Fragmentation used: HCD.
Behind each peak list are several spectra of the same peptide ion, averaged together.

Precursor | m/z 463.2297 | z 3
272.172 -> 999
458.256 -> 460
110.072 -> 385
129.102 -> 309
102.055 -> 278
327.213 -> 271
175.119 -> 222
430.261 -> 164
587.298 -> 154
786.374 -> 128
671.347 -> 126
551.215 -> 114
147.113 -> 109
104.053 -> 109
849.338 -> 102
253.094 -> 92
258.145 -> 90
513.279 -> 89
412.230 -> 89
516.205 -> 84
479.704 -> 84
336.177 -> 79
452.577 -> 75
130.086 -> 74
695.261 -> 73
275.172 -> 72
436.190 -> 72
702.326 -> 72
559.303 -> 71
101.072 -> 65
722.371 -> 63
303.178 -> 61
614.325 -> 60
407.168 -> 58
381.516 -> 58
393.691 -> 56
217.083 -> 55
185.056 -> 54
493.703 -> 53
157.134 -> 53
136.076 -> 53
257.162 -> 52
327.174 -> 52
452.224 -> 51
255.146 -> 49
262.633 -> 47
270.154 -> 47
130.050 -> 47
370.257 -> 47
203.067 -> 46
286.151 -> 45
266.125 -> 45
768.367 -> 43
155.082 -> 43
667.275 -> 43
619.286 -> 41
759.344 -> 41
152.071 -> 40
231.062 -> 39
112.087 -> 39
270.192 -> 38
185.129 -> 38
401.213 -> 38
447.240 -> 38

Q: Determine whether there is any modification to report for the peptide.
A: Yes, it carries oxidation on M4.

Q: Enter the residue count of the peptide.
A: 12 residues in total.

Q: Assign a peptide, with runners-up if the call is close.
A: {"RIGM[+15.9949]ENGTTHQK": "almost certain, 99%"}

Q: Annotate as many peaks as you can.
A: 101.07 imm Q, 102.06 imm E, 104.05 imm M, 110.07 imm H, 112.09 imm R-NH3, 129.10 y1-H2O, 130.09 y1-NH3, 147.11 y1, 257.16 y2-H2O, 258.15 y2-NH3, 270.19 b2, 275.17 y2, 327.17 y6-H2O^2, 327.21 b3, 336.18 y6^2, 412.23 y3, 513.28 y4, 614.33 y5, 671.35 y6, 768.37 y7-NH3

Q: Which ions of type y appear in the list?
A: y1, y2, y3, y4, y5 and y6.

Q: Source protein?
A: ABC transporter arginine-binding protein 1 (artJ, P30860), residues 128 to 139.

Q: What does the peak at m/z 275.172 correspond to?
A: What appears at m/z 275.172 is y2, namely the last 2 residues (QK), charge 1+.

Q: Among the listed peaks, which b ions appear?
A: b2 and b3.